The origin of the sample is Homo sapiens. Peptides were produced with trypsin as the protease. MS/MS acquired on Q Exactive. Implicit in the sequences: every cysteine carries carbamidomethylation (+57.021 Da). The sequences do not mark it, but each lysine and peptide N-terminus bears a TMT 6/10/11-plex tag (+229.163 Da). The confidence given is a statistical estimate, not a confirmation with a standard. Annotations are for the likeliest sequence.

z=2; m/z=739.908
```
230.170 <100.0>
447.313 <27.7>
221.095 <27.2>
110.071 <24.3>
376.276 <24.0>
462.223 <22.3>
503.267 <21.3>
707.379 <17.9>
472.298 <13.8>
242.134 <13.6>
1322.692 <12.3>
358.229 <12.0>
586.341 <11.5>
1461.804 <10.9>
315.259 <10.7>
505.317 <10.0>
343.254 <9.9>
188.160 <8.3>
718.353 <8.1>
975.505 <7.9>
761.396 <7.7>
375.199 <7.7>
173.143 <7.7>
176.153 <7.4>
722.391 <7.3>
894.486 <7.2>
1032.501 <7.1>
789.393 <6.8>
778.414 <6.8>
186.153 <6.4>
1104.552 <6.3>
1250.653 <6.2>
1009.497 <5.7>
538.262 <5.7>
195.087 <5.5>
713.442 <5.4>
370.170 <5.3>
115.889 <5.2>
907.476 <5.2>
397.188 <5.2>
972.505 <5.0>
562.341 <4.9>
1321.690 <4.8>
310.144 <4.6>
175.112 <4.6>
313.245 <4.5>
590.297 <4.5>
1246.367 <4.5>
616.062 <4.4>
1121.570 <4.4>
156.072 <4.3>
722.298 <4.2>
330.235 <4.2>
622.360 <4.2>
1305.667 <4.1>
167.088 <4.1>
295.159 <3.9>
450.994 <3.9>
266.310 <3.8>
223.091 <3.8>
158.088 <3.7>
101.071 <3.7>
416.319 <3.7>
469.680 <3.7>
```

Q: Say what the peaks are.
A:
- 376.276: y1
- 447.313: y2
- 562.341: y3
- 778.414: y5
- 343.254: b1
- 472.298: b2
- 1032.501: b7
- 315.259: a1
- 101.071: Q immonium
- 230.170: intact tag

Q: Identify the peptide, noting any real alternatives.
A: LETQTDDAK (0.99)

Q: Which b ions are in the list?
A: b1, b2 and b7.

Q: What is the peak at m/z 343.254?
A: m/z 343.254 is labelled b1, which refers to the first residue (L), charge 1+.

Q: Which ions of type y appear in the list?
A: y1, y2, y3 and y5.